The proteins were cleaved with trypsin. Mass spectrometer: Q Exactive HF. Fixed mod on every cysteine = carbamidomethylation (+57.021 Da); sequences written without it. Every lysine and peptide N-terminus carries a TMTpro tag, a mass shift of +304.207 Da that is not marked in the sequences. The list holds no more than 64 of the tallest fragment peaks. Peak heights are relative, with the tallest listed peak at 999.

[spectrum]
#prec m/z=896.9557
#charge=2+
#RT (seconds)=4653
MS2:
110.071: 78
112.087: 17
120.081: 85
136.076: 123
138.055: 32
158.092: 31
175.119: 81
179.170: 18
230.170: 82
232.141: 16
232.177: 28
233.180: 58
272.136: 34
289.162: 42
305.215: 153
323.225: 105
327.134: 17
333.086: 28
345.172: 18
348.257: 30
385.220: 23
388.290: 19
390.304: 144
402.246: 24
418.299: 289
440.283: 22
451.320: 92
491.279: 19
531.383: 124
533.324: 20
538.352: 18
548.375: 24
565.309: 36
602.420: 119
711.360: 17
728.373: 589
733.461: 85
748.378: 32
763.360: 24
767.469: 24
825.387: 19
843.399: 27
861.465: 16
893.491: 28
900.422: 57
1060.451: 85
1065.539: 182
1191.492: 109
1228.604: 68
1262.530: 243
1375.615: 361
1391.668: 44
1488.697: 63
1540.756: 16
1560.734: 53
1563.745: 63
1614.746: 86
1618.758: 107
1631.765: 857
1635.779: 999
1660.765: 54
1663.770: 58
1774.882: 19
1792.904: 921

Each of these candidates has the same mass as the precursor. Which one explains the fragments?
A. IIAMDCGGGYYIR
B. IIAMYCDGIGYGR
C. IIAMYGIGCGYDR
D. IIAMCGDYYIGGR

Answer: D

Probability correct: 99%
Marked peaks: imm. R-NH3 112.087, imm. Y 136.076, y1-NH3 158.092, y1 175.119, y2 232.141, y3-NH3 272.136, y3 289.162, cleaved tag 305.215, int YY 327.134, int CGD 333.086, y4-NH3 385.220, a1 390.304, y4 402.246, b1 418.299, b2 531.383, y5 565.309, b3 602.420, y6 728.373, b4 733.461, y7-H2O 825.387, y7 843.399, b5 893.491, y8 900.422, y9 1060.451, b7 1065.539, y10 1191.492, b8 1228.604, y11 1262.530, y12 1375.615, b9 1391.668, precursor 1792.904